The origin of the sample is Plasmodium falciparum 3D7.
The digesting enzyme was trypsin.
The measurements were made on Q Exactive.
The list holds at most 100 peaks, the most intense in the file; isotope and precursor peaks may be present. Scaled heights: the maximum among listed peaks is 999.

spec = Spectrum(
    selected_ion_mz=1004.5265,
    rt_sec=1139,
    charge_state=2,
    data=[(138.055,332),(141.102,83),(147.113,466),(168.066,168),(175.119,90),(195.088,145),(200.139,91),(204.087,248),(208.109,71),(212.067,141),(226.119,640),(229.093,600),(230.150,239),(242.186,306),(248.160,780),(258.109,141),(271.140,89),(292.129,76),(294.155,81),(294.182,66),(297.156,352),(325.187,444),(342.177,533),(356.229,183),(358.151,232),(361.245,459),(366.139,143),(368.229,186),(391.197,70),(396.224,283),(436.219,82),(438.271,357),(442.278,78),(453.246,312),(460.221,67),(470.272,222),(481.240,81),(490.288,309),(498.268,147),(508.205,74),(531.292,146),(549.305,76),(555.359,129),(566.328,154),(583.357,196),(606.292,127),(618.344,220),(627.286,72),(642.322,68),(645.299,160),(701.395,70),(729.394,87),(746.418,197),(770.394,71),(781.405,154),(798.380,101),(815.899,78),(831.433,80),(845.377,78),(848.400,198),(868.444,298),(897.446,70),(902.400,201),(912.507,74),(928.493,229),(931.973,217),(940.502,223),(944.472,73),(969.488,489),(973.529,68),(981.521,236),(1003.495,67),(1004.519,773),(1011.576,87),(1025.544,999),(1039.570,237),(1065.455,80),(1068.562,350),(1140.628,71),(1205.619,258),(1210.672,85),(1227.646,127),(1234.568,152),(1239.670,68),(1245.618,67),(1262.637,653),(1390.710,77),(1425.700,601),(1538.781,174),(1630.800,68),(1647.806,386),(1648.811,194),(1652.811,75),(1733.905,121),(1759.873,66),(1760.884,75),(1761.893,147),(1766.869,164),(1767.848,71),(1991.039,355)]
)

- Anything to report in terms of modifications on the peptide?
  Negative.

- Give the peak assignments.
  y1+ at 147.113, int GH at 195.088, int NN at 229.093, y2-H2O+ at 230.150, b2+ at 242.186, y2+ at 248.160, int QE at 258.109, int YQ at 292.129, int GHV at 294.155, int NNL at 342.177, b3+ at 356.229, int YGH at 358.151, y3+ at 361.245, int NLY at 391.197, a4+ at 442.278, b4-NH3+ at 453.246, b4+ at 470.272, y4+ at 490.288, int SYQE at 508.205, a5+ at 555.359, b5-NH3+ at 566.328, b5+ at 583.357, y5+ at 618.344, b6-NH3+ at 729.394, b6+ at 746.418, y6+ at 781.405, b14-NH3++ at 815.899, y7+ at 868.444, a8+ at 912.507, b8+ at 940.502, y8+ at 969.488, a9+ at 1011.576, b9+ at 1039.570, y9+ at 1068.562, y10+ at 1205.619, b11+ at 1227.646, y11-NH3+ at 1245.618, y11+ at 1262.637, b12+ at 1390.710, y12+ at 1425.700, y13+ at 1538.781, b14-NH3+ at 1630.800, b14+ at 1647.806, b14+ iso1 at 1648.811, y15+ at 1766.869

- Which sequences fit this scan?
  LKNNLYGHVTSYQELTK (secure, 99%)